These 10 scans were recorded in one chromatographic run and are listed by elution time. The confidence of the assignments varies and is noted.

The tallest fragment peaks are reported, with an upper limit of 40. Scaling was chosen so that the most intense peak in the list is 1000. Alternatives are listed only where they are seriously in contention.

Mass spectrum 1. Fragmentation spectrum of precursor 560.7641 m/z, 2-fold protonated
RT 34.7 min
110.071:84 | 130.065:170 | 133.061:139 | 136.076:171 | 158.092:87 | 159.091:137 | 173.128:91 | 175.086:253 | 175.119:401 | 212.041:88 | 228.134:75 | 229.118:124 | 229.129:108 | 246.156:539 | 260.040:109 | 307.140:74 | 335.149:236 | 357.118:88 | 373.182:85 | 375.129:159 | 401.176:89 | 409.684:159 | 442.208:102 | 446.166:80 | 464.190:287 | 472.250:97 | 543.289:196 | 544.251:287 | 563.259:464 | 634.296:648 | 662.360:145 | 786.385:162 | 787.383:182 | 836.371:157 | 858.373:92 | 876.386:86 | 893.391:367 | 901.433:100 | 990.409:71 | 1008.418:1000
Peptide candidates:
1) INGW[+15.9949]AVEC[+57.0215]R [90%]
Formula: C47H73N15O15S; Taxon: Homo sapiens; Neutral mass: 1119.514 Da; Stretches of unproven order: I1-N2
Labelled peaks: 175.12: y1 | 335.15: y2 | 464.19: y3 | 563.26: y4 | 634.30: y5 | 836.37: y6 | 893.39: y7 | 228.13: b2 | 158.09: y1-17 | 409.68: y6-18(2+) | 990.41: y8-17 | 229.12: int VE | 159.09: immonium W

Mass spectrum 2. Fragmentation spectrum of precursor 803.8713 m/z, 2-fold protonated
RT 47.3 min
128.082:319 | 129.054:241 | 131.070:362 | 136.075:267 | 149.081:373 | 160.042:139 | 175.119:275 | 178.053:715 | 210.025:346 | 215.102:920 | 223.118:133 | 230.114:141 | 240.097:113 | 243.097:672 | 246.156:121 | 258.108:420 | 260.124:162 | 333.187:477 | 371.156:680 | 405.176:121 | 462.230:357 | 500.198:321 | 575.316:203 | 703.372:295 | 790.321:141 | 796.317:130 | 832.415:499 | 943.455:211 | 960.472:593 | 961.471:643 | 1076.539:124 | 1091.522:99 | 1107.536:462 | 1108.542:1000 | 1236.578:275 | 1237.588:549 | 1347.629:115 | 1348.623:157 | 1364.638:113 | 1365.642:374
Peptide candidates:
1) [+26.0157]-SEQEFQEQLESAR [80%]
Neutral mass: 1605.728 Da
Labelled peaks: 175.12: y1 | 246.16: y2 | 333.19: y3 | 462.23: y4 | 575.32: y5 | 703.37: y6 | 832.42: y7 | 960.47: y8 | 1107.54: y9 | 1236.58: y10 | 1364.64: y11 | 243.10: b2 | 371.16: b3 | 500.20: b4 | 215.10: a2 | 230.11: int EQ-28 | 240.10: int EQ-18 | 258.11: int EQ | 405.18: int QEF | 961.47: y8+i

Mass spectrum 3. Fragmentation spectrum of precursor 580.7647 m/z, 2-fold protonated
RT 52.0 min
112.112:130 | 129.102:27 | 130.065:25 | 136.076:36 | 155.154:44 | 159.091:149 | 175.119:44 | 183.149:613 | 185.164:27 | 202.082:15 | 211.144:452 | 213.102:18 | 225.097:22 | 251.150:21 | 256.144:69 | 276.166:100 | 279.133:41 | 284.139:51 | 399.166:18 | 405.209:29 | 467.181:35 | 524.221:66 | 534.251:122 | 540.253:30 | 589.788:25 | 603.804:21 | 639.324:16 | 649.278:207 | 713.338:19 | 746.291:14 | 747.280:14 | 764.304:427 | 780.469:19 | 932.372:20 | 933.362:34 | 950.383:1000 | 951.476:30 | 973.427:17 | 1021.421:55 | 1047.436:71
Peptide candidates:
1) [+26.0157]-IAWDDEETR [35%]
Neutral mass: 1159.515 Da
Labelled peaks: 175.12: y1 | 276.17: y2 | 405.21: y3 | 534.25: y4 | 649.28: y5 | 764.30: y6 | 950.38: y7 | 1021.42: y8 | 211.14: b2 | 746.29: y6-18 | 747.28: y6-17 | 932.37: y7-18 | 933.36: y7-17 | 467.18: y7-17(2+) | 112.11: a1 | 183.15: a2 | 159.09: immonium W

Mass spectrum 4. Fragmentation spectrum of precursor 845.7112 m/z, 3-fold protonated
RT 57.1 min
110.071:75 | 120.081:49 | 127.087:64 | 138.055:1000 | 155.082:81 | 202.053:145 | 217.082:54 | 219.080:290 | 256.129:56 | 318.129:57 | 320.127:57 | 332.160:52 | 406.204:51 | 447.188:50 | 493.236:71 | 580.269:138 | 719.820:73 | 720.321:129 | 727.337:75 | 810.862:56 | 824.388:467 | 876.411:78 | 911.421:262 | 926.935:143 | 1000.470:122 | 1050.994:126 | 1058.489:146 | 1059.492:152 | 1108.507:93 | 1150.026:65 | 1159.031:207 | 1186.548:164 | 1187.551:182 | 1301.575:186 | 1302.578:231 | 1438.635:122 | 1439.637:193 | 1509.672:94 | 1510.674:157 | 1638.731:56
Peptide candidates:
1) AM[+15.9949]TDTFTLQAHDQ[+0.9840]FSPFSSSSGR [80%]
2) AM[+15.9949]TDTFTLQ[+0.9840]AHDQFSPFSSSSGR [10%]
Localization is not certain.
Taxon: Homo sapiens; Neutral mass: 2534.112 Da
Labelled peaks, assuming the first: 406.20: y4 | 493.24: y5 | 580.27: y6 | 727.34: y7 | 824.39: y8 | 911.42: y9 | 1058.49: y10 | 1187.55: y11 | 1302.58: y12 | 1439.64: y13 | 720.32: y13(2+) | 1510.67: y14 | 1638.73: y15 | 876.41: y16(2+) | 926.94: y17(2+) | 1000.47: y18(2+) | 1050.99: y19(2+) | 1108.51: y20(2+) | 1159.03: y21(2+) | 219.08: b2 | 320.13: b3 | 810.86: y15-18(2+) | 1150.03: y21-18(2+) | 155.08: b2-64 | 256.13: b3-64 | 217.08: int TD | 332.16: int FSP | 110.07: immonium H | 120.08: immonium F | 1059.49: y10+i

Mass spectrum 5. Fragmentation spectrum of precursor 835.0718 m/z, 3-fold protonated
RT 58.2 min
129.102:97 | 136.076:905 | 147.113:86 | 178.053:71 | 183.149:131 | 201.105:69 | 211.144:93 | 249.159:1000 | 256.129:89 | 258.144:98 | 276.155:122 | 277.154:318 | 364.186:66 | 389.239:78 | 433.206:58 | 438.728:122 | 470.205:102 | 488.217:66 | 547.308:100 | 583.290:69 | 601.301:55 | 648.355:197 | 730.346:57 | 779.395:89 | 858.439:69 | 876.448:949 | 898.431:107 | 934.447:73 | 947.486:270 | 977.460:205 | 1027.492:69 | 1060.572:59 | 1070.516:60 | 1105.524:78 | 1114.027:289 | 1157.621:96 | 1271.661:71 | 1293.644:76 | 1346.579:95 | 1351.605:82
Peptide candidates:
1) YLSSVSSQETQGGPLAPMTGTIEK with a sodium ion in place of a proton (+21.982 Da) (unlocalised) [90%]
Taxon: Homo sapiens; Neutral mass: 2502.194 Da
Labelled peaks: 147.11: y1 | 276.16: y2 | 389.24: y3 | 547.31: y5 | 648.36: y6 | 779.40: y7 | 876.45: y8 | 438.73: y8(2+) | 947.49: y9 | 1060.57: y10 | 1157.62: y11 | 1271.66: y13 | 977.46: y19(2+) | 1070.52: y21(2+) | 1114.03: y22(2+) | 277.15: b2 | 364.19: b3 | 1346.58: b13 | 129.10: y1-18 | 258.14: y2-18 | 858.44: y8-18 | 1105.52: y22-17(2+) | 433.21: b4-18 | 249.16: a2 | 183.15: int PL-28 | 211.14: int PL | 488.22: int PMTGT | 601.30: int PMTGTI | 136.08: immonium Y

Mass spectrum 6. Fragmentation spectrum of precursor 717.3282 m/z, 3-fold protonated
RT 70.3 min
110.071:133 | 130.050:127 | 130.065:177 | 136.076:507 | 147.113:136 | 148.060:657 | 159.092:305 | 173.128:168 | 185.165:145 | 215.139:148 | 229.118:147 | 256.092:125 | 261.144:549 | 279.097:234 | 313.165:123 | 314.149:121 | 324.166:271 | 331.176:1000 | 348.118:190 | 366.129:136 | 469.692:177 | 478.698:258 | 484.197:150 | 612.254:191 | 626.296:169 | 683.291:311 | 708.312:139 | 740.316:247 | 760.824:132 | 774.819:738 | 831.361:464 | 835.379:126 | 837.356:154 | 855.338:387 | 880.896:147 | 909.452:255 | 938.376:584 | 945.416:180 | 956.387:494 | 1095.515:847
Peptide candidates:
1) SVHC[+57.0215]QAGDTVGEGDLLVELE + a sodium ion in place of a proton (+21.982 Da) (site open) [90%]
Taxon: Homo sapiens; Neutral mass: 2148.963 Da
Labelled peaks: 148.06: y1 | 261.14: y2 | 909.45: y8 | 1095.52: y10 | 324.17: b3 | 484.20: b4 | 612.25: b5 | 683.29: b6 | 740.32: b7 | 855.34: b8 | 956.39: b9 | 478.70: b9(2+) | 774.82: b15(2+) | 831.36: b16(2+) | 880.90: b17(2+) | 945.42: b18(2+) | 130.05: y1-18 | 938.38: b9-18 | 469.69: b9-18(2+) | 229.12: int VE | 110.07: immonium H

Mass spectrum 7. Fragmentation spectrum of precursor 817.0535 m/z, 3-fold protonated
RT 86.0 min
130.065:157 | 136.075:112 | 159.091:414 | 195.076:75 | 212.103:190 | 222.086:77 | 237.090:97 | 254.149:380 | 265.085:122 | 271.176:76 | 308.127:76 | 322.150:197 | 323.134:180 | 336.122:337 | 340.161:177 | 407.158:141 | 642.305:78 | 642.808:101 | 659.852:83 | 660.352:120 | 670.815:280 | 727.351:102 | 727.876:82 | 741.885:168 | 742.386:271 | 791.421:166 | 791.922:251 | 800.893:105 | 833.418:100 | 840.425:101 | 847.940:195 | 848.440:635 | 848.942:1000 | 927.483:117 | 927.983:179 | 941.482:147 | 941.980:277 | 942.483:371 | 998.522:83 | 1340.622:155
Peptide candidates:
1) C[+47.9847]LAAEDVVFIGPDTHAIQAMGDK [40%]
Neutral mass: 2448.139 Da
Labelled peaks: 833.42: y8 | 642.31: y12(2+) | 1340.62: y13 | 670.82: y13(2+) | 727.35: y14(2+) | 800.89: y15(2+) | 265.09: b2 | 336.12: b3 | 407.16: b4 | 237.09: a2 | 308.13: a3 | 642.81: y12(2+)+i

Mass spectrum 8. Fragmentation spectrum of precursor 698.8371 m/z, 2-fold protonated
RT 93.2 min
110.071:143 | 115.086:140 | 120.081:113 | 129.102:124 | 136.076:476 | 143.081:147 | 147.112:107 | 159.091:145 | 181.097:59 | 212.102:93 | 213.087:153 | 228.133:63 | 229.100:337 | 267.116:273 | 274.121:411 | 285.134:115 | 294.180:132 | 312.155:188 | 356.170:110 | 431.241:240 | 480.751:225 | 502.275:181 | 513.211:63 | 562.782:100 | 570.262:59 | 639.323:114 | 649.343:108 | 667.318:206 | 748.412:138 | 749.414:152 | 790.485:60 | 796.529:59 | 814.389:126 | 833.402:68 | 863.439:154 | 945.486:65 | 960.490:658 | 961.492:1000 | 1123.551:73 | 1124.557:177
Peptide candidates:
1) AAMYPDVFAHFK [99%]
Formula: C67H93N15O16S; Taxon: Homo sapiens; Neutral mass: 1395.660 Da; Stretches of unproven order: none
Labelled peaks: 147.11: y1 | 294.18: y2 | 431.24: y3 | 502.28: y4 | 649.34: y5 | 748.41: y6 | 863.44: y7 | 960.49: y8 | 480.75: y8(2+) | 1123.55: y9 | 143.08: b2 | 274.12: b3 | 129.10: y1-18 | 115.09: a2 | 213.09: int PD | 285.13: int HF | 312.16: int PDV | 356.17: int FAH | 667.32: int PDVFAH | 110.07: immonium H | 120.08: immonium F | 136.08: immonium Y

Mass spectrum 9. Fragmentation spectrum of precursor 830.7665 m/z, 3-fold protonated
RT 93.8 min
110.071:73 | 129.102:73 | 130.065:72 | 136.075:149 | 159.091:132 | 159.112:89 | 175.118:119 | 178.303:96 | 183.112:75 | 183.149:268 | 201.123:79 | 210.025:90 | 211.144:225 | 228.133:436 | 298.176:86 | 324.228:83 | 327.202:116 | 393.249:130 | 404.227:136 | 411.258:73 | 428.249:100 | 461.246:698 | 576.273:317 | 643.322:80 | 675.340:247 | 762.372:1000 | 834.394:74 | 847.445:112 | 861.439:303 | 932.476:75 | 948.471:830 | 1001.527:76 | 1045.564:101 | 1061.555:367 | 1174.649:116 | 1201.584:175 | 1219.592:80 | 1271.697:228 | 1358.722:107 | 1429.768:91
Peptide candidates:
1) LNVTSTW[+31.9898]NLASPLLSVSVDGTQR [85%]
Formula: C107H176N30O38; Taxon: Homo sapiens; Neutral mass: 2489.278 Da; Stretches of unproven order: L1-N2, S5-W7, N8-L9, T21-Q22
Labelled peaks: 175.12: y1 | 404.23: y3 | 461.25: y4 | 576.27: y5 | 675.34: y6 | 762.37: y7 | 861.44: y8 | 948.47: y9 | 1061.56: y10 | 1174.65: y11 | 1271.70: y12 | 1358.72: y13 | 1429.77: y14 | 228.13: b2 | 327.20: b3 | 428.25: b4 | 834.39: b7 | 1219.59: b11 | 1201.58: b11-18 | 183.11: int VT-18 | 183.15: int PL-28 | 201.12: int VT | 211.14: int PL | 298.18: int SPL | 324.23: int PLL | 411.26: int SPLL | 159.09: immonium W

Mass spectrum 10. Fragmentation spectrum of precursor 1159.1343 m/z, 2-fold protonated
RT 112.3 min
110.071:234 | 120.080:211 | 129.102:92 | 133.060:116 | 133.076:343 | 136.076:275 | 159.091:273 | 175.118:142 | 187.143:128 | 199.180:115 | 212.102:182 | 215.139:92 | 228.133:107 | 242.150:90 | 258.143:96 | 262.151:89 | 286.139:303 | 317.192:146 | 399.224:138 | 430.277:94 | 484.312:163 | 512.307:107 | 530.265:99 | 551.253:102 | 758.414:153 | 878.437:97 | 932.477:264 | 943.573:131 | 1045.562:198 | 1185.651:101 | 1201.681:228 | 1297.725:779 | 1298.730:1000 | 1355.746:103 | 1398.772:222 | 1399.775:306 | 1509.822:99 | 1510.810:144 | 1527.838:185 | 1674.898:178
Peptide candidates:
1) LLDGLMFQTPQEMGLIVIAAR isolated at M+1 [60%]
2) LLDGLMFQ[+0.9840]TPQEMGLIVIAAR [25%]
A deamidated peptide is hard to tell from a heavier isotope of the unmodified one.
Taxon: Homo sapiens; Neutral mass: 2316.254 Da (M+1 peak)
Labelled peaks, assuming the first: 175.12: y1 | 317.19: y3 | 430.28: y4 | 943.57: y9 | 1297.73: y12 | 1398.77: y13 | 399.22: b4 | 512.31: b5 | 199.18: a2 | 484.31: a5 | 286.14: int LDG | 120.08: immonium F | 1298.73: y12+i | 1399.78: y13+i

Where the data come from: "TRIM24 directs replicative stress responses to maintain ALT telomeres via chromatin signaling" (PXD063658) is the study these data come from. The biological source of the sample is Homo sapiens. Biotin labelling overnight in living cells, lysis, streptavidin bead pull-down, on-bead trypsin digestion, C18 cleanup; nanoLC on 50 cm PepMap C18 over 95 min, Orbitrap Fusion Lumos, data-dependent HCD. The sample: material: cells; extract: streptavidin pull-down of biotinylated proteins. For digestion, trypsin was used. Setup: Orbitrap Fusion Lumos, HCD.